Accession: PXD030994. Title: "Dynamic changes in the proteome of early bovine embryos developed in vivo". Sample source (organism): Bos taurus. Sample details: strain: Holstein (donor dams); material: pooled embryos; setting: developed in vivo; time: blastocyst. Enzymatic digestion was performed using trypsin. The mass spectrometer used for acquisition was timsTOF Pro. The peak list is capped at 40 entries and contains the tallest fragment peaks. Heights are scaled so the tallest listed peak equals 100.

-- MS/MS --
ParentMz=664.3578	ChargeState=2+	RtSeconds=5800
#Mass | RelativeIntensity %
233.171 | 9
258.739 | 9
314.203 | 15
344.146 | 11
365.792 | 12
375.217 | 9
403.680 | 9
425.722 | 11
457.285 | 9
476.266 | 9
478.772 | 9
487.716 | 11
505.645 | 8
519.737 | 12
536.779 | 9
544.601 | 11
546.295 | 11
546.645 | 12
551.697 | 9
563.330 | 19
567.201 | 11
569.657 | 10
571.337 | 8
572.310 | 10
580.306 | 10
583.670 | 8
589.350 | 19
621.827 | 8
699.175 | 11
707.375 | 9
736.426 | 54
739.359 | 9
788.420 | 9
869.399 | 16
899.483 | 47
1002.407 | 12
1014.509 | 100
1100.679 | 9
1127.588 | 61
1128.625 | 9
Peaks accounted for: 375.217: y3, 476.266: y4, 589.350: y5, 736.426: y6, 899.483: y7, 1014.509: y8, 1127.588: y9, 314.203: b3, 739.359: b6, 571.337: y5-H2O
Best candidate: SLLDYFLTDLK, 0.99
Molecular formula: C63H98N12O19
Explained intensity: 51%
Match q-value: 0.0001
Source protein: Fructose-2,6-bisphosphatase TIGAR (TIGAR, Q1JQA7)
Protein positions: 204-214
Measured neutral mass: 1326.701 Da
Order not fixed by the main ion series: S1-L2, D9-K11